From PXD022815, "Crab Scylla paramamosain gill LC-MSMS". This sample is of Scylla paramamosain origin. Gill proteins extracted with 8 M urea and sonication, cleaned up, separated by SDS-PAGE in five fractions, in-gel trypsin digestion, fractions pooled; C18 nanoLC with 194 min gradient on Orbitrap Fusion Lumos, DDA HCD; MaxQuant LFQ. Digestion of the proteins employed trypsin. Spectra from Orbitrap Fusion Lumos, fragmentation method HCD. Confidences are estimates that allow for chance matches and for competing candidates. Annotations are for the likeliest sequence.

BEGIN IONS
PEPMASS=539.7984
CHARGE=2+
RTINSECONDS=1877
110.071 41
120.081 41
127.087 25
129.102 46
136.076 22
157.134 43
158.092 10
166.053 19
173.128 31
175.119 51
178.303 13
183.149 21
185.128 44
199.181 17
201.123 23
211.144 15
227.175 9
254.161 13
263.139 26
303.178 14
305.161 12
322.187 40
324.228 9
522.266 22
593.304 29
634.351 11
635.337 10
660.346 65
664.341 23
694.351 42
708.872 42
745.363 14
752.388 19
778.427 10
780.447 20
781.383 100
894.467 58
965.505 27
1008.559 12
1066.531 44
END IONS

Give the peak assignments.
y1 +R 175.119
y2 +F 322.187
y4 +AE 522.266
y5 +A 593.304
y6 +T 694.351
y7 +S 781.383
y8 +L 894.467
y9 +A 965.505
b2 +LA 185.128
y1-17 158.092
y2-17 305.161
a2 157.134
internal LS-28 173.128
internal LS 201.123
Imm-F 120.081

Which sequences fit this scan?
  LALSTAAEFR	confident, 99%

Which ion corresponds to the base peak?
m/z 781.383 is identified as y7, representing the last 7 residues (STAAEFR), charge 1+.

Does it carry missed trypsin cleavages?
Count: 0.

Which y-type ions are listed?
y1, y2, y4, y5, y6, y7, y8 and y9.